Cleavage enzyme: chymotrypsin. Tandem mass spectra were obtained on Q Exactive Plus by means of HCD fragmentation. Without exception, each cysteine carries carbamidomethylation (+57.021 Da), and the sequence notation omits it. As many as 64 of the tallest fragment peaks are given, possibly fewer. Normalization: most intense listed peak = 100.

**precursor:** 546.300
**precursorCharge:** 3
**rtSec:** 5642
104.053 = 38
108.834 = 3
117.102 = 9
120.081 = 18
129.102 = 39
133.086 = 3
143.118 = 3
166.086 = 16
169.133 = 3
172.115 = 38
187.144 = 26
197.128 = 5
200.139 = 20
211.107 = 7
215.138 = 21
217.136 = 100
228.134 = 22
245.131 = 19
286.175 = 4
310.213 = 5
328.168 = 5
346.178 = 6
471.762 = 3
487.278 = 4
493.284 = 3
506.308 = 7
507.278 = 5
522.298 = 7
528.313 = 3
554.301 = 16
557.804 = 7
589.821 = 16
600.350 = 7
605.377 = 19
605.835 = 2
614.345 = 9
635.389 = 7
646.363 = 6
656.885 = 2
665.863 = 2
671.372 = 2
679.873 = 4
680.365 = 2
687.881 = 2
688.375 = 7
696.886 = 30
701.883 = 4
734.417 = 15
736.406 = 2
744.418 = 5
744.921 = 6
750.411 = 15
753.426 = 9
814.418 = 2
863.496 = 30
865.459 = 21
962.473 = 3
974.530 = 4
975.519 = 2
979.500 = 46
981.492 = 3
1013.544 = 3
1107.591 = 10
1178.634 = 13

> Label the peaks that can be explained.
[(166.09, "y1 +F"), (506.31, "y4 +RAI"), (605.38, "y5 +V"), (734.42, "y6 +E"), (865.46, "y7 +M"), (979.50, "y8 +N"), (1107.59, "y9 +K"), (554.30, "y9(2+)"), (1178.63, "y10 +A"), (589.82, "y10(2+)"), (646.36, "y11(2+) +L"), (696.89, "y12(2+) +T"), (753.43, "y13(2+) +L"), (245.13, "b2 +ML"), (346.18, "b3 +T"), (679.87, "b12(2+)"), (736.41, "b13(2+) +I"), (962.47, "y8-17"), (687.88, "y12-18(2+)"), (688.38, "y12-17(2+)"), (744.42, "y13-18(2+)"), (744.92, "y13-17(2+)"), (328.17, "b3-18"), (217.14, "a2"), (187.14, "internal LT-28"), (197.13, "internal LT-18"), (200.14, "internal AK"), (215.14, "internal LT"), (286.18, "internal TLA"), (104.05, "M immonium"), (120.08, "F immonium")]

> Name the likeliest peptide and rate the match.
MLTLAKNMEVRAIF, probability 0.99

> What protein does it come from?
2',3'-cyclic-nucleotide 3'-phosphodiesterase (CNP, P09543), residues 381 to 394.